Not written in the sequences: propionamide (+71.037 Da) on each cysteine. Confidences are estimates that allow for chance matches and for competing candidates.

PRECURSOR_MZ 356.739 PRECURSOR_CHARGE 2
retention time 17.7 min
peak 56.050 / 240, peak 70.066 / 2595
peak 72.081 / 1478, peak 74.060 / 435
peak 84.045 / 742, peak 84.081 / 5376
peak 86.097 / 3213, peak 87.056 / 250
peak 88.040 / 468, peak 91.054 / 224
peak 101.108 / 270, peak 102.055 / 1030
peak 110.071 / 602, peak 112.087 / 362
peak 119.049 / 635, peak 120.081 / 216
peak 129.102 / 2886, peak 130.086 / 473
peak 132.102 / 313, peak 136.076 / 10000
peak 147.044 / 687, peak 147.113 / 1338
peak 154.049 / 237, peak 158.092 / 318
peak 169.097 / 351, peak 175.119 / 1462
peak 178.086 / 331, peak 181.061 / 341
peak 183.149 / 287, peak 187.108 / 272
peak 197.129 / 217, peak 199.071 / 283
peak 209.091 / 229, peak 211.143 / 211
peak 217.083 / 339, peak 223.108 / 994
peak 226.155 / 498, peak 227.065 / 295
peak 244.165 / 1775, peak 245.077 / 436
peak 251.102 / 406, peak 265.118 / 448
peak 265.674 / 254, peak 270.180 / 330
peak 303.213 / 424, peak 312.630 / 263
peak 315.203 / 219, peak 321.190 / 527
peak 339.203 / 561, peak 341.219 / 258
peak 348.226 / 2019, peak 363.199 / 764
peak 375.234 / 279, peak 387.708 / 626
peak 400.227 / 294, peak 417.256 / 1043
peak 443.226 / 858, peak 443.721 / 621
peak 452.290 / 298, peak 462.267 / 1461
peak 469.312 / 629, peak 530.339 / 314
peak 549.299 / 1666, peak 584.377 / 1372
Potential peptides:
- KGVLAPK: 0.98
Modifications: none | Elemental formula: C33H61N9O8 | Bonds covered: 4 of 6 | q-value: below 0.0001 | Source protein: Fucose mutarotase (FUOM, Q0P563) | Position in protein: 144-150 | Order taken from the database: G2-L4
Ions assigned: 147.113: y1, 244.165: y2, 315.203: y3, 584.377: y6, 469.312: b5, 129.102: y1-H2O, 130.086: y1-NH3, 169.097: b2-NH3, 452.290: b5-NH3, 226.155: b5-H2O++, 101.108: a1, 348.226: precursor-NH3++, 270.180: GVL internal, 341.219: GVLA internal, 70.066: immonium P, 72.081: immonium V, 84.081: immonium K-NH3, 86.097: immonium L/I

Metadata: Organism(s): Bos taurus. The sample: strain: German Holstein; material: kidney cortex and medulla; medium: total mixed ration, 15% crude protein. Digested with trypsin. Tandem mass spectra were obtained on Q Exactive HF.